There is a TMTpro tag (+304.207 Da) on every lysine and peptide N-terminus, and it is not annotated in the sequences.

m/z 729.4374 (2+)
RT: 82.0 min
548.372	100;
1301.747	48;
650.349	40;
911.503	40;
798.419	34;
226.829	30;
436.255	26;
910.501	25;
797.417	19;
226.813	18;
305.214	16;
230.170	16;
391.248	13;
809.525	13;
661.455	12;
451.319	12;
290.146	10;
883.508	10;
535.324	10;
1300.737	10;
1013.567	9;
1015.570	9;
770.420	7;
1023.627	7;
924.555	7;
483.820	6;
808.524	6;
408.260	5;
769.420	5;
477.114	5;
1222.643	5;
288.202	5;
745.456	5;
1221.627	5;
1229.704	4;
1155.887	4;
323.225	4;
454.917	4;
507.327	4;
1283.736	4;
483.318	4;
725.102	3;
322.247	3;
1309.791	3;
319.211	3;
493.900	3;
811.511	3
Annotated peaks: 451.32 y1+, 548.37 y2+, 661.46 y3+, 808.52 y4+, 436.26 b1+, 535.32 b2+, 650.35 b3+, 797.42 b4+, 910.50 b5+, 408.26 a1+, 507.33 a2+, 769.42 a4+, 305.21 cleaved tag
Candidates:
1. MVDFLPK, probability 99%
Chemical formula: C56[13C]14H114N10[15N]4O16S | Precursor error: -0.4 ppm

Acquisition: Digest: trypsin. Spectra from Orbitrap Fusion Lumos.